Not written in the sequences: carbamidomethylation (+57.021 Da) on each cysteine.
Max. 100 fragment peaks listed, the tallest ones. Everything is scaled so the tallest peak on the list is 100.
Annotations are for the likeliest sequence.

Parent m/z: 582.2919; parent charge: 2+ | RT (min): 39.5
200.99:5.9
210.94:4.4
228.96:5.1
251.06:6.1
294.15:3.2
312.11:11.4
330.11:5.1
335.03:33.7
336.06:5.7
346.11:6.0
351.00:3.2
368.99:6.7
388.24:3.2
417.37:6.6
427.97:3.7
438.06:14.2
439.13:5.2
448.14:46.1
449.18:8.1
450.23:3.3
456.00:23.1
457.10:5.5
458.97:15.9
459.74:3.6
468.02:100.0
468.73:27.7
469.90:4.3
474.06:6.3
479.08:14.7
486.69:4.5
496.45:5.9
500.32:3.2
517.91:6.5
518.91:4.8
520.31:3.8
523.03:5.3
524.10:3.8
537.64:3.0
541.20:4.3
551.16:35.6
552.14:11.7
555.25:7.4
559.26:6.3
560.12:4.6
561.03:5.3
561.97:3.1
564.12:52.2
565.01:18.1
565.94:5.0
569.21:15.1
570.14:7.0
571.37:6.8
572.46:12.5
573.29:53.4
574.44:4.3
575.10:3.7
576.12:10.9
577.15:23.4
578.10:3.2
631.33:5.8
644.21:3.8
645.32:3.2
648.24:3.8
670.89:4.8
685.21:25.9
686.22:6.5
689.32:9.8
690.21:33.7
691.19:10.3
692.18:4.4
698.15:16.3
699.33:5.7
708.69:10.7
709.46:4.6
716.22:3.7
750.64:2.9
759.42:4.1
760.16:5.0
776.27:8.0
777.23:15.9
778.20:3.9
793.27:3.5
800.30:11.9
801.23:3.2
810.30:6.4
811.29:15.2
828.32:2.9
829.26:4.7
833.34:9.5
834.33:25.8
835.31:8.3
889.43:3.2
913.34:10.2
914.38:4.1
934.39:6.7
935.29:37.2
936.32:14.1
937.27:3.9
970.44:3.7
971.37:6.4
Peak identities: 335.03 -> y2 +CR, 448.14 -> y3 +L, 577.15 -> y4 +Q(+0.98), 690.21 -> y5 +I, 777.23 -> y6 +S, 834.33 -> y7 +G, 935.29 -> y8 +T, 468.02 -> y8²⁺, 228.96 -> b2 +EV, 330.11 -> b3 +T, 474.06 -> b5 +GS, 716.22 -> b7 +IQ(+0.98), 829.26 -> b8 +L, 210.94 -> b2-H2O, 312.11 -> b3-H2O, 368.99 -> b4-H2O, 569.21 -> b6-H2O, 698.15 -> b7-H2O, 811.29 -> b8-H2O, 971.37 -> b9-H2O, 200.99 -> a2, 573.29 -> precursor-H2O²⁺, 449.18 -> y3 13C, 570.14 -> b6-H2O 13C, 578.10 -> y4 13C, 691.19 -> y5 13C, 699.33 -> b7-H2O 13C, 778.20 -> y6 13C, 835.31 -> y7 13C, 936.32 -> y8 13C
Proposed peptides:
  EVTGSIQ(+0.98)LCR (prob. 99%)
PTMs: deamidation on Q7 | Elemental formula: C47H82N14O18S | Share of listed intensity explained: 49% | Bond coverage: 7 of 9 | Measured neutral mass: 1162.569 Da | Stretches of unproven order: E1-V2, C9-R10

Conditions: Digestion: trypsin. Note that fragmentation was by CID. Fragment m/z values are accurate only to about 0.5.